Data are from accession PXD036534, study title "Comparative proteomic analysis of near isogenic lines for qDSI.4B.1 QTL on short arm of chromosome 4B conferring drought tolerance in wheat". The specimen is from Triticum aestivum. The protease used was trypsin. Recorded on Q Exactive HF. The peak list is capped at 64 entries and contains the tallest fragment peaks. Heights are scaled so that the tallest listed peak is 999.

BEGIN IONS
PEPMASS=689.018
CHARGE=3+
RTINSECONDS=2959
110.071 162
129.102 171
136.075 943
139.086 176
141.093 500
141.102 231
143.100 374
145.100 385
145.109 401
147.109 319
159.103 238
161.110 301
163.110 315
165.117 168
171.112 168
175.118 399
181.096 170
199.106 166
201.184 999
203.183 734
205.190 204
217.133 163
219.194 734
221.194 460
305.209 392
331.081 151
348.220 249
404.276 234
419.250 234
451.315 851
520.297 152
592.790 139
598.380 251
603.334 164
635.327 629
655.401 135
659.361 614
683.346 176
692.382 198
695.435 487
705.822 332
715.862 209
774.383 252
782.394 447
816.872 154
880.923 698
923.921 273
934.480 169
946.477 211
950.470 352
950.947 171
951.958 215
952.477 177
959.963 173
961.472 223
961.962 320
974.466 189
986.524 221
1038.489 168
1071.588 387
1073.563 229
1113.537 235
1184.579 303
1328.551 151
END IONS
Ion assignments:
136.075,imm Y
305.209,intact tag
419.250,b(1)
451.315,y(1)
520.297,b(2)
592.790,y(8)++
598.380,y(2)
635.327,b(3)
655.401,y(3)
683.346,precursor-NH3+++
715.862,y(10)++
782.394,b(4)
934.480,b(6)-H2O
950.470,y(6)
952.477,b(6)
1113.537,y(7)
1184.579,y(8)
Proposed peptide: [iTRAQ8plex]-NTDFVAYSGEGFK[iTRAQ8plex], carrying a sodium ion in place of a proton (+21.982 Da) at an undetermined site
How sure: 0.90
Measured neutral mass: 2064.032 Da